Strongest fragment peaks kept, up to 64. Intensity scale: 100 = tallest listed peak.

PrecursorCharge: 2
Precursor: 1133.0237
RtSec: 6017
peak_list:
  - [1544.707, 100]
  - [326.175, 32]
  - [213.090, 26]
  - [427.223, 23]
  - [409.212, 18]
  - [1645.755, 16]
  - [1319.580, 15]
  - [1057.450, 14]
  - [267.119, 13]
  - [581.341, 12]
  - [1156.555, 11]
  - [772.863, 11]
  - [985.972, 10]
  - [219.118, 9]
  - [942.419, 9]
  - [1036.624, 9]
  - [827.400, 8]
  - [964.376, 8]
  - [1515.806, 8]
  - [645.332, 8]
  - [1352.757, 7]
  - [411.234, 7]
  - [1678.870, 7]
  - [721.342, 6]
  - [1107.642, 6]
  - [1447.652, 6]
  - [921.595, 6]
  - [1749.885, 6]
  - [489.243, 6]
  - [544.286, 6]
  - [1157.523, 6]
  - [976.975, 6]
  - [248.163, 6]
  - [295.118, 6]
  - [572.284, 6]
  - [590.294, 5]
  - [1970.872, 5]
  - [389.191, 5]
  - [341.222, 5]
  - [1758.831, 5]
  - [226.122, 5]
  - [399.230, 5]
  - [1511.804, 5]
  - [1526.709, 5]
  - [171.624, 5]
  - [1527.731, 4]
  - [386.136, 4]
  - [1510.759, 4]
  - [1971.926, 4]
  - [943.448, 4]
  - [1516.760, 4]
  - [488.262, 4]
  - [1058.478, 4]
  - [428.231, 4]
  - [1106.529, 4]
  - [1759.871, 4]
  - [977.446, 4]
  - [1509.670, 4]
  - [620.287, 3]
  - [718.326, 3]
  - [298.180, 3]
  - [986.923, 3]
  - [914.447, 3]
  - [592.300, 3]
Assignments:
248.163  y2 +TK
411.234  y3 +Y
581.341  y5 +GL
827.400  y7 +MD
942.419  y8 +D
1057.450  y9 +D
1319.580  y11 +YV
1447.652  y12 +Q
1544.707  y13 +P
772.863  y13^2
1645.755  y14 +T
1758.831  y15 +L
1970.872  y17 +PD
985.972  y17^2
295.118  b2 +YM
620.287  b5 +PDL
721.342  b6 +T
1526.709  y13-H2O
976.975  y17-H2O^2
977.446  y17-NH3^2
267.119  a2
326.175  int PDL
427.223  int PDLT
Best match: YMPDLTPQYVDDMDGLYTK (very high, 99%)
PTMs: none
Elemental formula: C101H149N21O34S2
Calculated monoisotopic mass: 2264.0017 Da
Intensity explained: 56%
Backbone bonds with an ion: 12 of 18
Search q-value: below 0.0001
From protein: Polynucleotide 5'-hydroxyl-kinase NOL9 (NOL9, Q5SY16)
Position in protein: 441-459
Measured neutral mass: 2264.033 Da
Residues the ladder does not order: Y1-M2, P3-D4, Y9-V10, M13-D14, G15-L16, T18-K19

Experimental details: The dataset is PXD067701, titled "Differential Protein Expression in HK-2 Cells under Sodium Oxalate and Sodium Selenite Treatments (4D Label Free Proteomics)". The material is from Homo sapiens. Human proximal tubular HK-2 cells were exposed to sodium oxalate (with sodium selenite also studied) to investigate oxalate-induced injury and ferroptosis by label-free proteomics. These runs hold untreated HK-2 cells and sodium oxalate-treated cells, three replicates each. Sample conditions: strain: HK-2; material: cells. The proteins were cleaved with trypsin. Mass spectrometer Q Exactive, fragmentation HCD.